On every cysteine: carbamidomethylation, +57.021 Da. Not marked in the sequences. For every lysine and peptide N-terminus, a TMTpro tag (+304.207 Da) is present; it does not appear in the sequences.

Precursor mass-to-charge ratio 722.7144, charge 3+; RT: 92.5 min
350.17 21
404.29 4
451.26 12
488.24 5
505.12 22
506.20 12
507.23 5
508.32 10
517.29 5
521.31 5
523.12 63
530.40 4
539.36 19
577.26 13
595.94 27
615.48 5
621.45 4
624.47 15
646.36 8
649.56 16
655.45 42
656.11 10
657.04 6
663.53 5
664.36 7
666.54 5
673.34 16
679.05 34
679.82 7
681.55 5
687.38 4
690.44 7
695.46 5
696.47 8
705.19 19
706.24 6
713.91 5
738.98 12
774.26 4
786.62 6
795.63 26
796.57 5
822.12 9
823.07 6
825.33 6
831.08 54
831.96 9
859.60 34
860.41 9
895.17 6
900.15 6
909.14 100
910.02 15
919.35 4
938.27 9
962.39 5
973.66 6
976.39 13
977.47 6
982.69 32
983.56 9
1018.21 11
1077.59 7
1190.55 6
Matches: {"VIESTQDLGNDLAGVM(ox)AL": 0.90}
PTMs: oxidation on M16 | Chemical formula: C86[13C]7H157N21[15N]2O33S | Calculated monoisotopic mass: 2165.1210 Da | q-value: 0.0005 | Observed mass: 2165.121 Da | Order not fixed by the main ion series: S4-Q6
Peak labels: 350.17 (y3), 577.26 (y6), 690.44 (y7), 919.35 (y9), 976.39 (y10), 404.29 (b1), 517.29 (b2), 646.36 (b3), 962.39 (b6), 1077.59 (b7), 539.36 (b7(2+)), 1190.55 (b8), 595.94 (b8(2+)), 624.47 (b9(2+)), 681.55 (b10(2+)), 738.98 (b11(2+)), 795.63 (b12(2+)), 831.08 (b13(2+)), 859.60 (b14(2+)), 909.14 (b15(2+)), 982.69 (b16(2+)), 1018.21 (b17(2+)), 488.24 (y5-18), 822.12 (b13-18(2+)), 977.47 (y10 iso1)

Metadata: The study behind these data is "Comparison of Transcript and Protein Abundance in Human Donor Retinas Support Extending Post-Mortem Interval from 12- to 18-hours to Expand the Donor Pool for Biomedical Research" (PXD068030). Material from Homo sapiens was analysed. Sample conditions: material: retina (macular punch inferior to fovea); mixed in multiplex: post-mortem interval 12 h and 18 h, 7 donors; fraction: high pH fraction 21% acetonitrile. Digestion of the proteins employed trypsin. The peptide ions were fragmented by CID; the mass spectrometer was Orbitrap Eclipse. MS2 resolution: low (0.5 m/z tolerance).